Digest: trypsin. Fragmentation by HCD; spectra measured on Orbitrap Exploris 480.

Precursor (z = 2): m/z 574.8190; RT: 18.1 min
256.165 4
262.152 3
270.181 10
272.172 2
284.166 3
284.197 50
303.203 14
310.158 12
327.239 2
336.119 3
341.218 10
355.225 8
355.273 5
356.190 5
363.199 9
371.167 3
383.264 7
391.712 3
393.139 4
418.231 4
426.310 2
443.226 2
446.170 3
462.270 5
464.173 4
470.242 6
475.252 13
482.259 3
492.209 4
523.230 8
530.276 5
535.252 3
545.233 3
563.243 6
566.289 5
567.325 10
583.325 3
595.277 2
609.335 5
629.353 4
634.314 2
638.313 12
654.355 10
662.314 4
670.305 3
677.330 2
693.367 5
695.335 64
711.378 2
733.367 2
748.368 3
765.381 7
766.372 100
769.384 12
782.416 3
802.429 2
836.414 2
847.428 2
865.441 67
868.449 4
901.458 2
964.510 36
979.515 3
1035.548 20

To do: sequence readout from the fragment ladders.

In neutral form, the 2+ precursor at m/z 574.8190 has a mass of 1147.623 Da.

y series | from C-terminus | start H2O + H+ (19.018):
y? 303.203: +284.185 = a gap (could be K + R, in either order)
y? 418.231: +115.028 = D
y? 475.252: +57.021 = G
y? 638.313: +163.061 = Y
y? 695.335: +57.022 = G
y? 766.372: +71.037 = A
y? 865.441: +99.069 = V
y? 964.510: +99.069 = V
y? 1035.548: +71.038 = A
What is left from the last y ion to MH+: 113.08 = L/I

b ladder as read from the N-terminus, with a proton (1.007) as the base:
b? 284.197: +283.190 = a stretch of undetermined residues
b? 383.264: +99.067 = V

That gives LAVVAGYGD(284.185 Da); these steps do not settle the rest. I and L are not distinguished.

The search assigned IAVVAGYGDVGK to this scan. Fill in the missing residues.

VGK weighs 284.185, for the gap of 284.185.
Its calculated mass is 1147.624 Da, and the precursor gives 1147.623.

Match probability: 99%
Marked peaks: 303.203 -> y3 | 418.231 -> y4 | 475.252 -> y5 | 638.313 -> y6 | 695.335 -> y7 | 766.372 -> y8 | 865.441 -> y9 | 964.510 -> y10 | 1035.548 -> y11 | 284.197 -> b3 | 383.264 -> b4 | 677.330 -> y7-H2O | 748.368 -> y8-H2O | 847.428 -> y9-H2O | 355.273 -> a4 | 270.181 -> int AVV | 336.119 -> int YGD | 341.218 -> int AVVA | 393.139 -> int GYGD
Probable co-eluting peptide: NQQVIQAAVDSPPTPR [z=3] - 272.172 -> y2 | 371.167 -> b3 | 567.325 -> y5 | 654.355 -> y6 | 711.378 -> b6 | 769.384 -> y7 | 782.416 -> b7 | 868.449 -> y8